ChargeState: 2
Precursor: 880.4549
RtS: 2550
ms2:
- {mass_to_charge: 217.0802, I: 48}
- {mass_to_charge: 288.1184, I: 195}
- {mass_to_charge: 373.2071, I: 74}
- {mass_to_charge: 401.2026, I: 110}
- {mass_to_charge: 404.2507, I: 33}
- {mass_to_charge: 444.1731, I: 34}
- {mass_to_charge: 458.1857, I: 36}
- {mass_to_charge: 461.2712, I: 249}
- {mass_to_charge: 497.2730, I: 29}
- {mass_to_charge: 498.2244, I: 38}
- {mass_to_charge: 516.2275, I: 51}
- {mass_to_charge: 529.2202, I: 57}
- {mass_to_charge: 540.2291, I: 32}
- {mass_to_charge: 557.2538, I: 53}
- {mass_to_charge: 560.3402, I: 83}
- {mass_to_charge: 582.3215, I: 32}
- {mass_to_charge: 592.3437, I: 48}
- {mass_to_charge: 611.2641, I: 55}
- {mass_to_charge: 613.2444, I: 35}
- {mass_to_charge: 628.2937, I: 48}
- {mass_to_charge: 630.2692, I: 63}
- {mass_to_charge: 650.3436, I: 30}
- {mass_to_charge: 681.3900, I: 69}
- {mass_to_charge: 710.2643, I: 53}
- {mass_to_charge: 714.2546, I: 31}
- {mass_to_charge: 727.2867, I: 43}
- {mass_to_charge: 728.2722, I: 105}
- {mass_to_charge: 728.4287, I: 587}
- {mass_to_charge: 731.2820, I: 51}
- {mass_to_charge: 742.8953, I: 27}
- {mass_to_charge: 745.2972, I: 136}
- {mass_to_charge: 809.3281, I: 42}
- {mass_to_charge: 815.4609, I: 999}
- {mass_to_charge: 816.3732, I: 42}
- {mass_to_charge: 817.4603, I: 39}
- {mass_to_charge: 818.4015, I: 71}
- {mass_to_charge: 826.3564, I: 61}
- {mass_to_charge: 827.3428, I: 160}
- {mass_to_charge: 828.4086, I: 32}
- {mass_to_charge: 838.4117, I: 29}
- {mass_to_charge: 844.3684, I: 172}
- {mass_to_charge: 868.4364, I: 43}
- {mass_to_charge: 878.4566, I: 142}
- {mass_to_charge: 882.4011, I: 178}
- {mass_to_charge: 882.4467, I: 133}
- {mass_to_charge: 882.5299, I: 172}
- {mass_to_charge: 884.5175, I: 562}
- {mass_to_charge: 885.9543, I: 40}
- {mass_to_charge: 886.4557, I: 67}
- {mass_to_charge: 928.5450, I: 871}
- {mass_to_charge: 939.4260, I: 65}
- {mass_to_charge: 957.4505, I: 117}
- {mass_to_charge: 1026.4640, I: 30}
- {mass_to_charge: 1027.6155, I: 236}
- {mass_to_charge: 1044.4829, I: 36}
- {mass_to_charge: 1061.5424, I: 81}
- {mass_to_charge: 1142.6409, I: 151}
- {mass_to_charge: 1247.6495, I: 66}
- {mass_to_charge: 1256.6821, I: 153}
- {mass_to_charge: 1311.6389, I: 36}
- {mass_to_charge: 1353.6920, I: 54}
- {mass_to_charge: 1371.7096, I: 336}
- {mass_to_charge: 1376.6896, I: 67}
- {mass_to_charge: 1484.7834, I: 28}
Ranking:
1. NIGVESVQDTTGLVAEK 90%
PTMs: none; Molecular formula: C74H126N20O29; Theoretical neutral mass: 1758.9000 Da; Precursor mass error: -2.7 ppm; Explained intensity: 3%; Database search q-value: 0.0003
Fragment annotation:
1061.5424  y10
1247.6495  y12
1376.6896  y13
1484.7834  b15
1026.4640  b10-NH3

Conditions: The sample under study is from Arabidopsis thaliana. Conditions of this sample: extract: IgG bead affinity purification, in-gel tryptic digest. Peptides were produced with trypsin as the protease. MS used: maXis.